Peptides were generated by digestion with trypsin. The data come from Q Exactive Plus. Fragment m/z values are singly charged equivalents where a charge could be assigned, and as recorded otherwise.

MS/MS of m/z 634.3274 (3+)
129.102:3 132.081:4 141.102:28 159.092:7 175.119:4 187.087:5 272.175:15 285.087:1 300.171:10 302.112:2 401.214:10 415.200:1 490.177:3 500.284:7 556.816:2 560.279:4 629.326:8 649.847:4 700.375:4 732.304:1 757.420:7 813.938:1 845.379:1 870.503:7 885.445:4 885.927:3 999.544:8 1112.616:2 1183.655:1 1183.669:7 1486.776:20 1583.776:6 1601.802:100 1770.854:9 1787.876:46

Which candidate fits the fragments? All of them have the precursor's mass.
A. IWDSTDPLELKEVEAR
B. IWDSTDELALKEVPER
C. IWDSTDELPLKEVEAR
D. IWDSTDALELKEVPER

Answer D: IWDSTDALELKEVPER. The number of matched b and y ions is 9 for A, 14 for B, 9 for C and 16 for D.

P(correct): 99%
Peak labels: y14 (1601.802), y15 (1787.876), y13 (1486.776), a2 (272.175), y3 (401.214), b2 (300.171), y15-NH3 (1770.854), y8 (999.544), y5 (629.326), y7 (870.503), y10 (1183.669), imm. W (159.092), y4 (500.284), y6 (757.420), y14-H2O (1583.776), y1 (175.119), y11²⁺ (649.847), y12²⁺ (700.375), y15-H2O²⁺ (885.445), y15-NH3²⁺ (885.927), internal WD (302.112), y9²⁺ (556.816), b3 (415.200)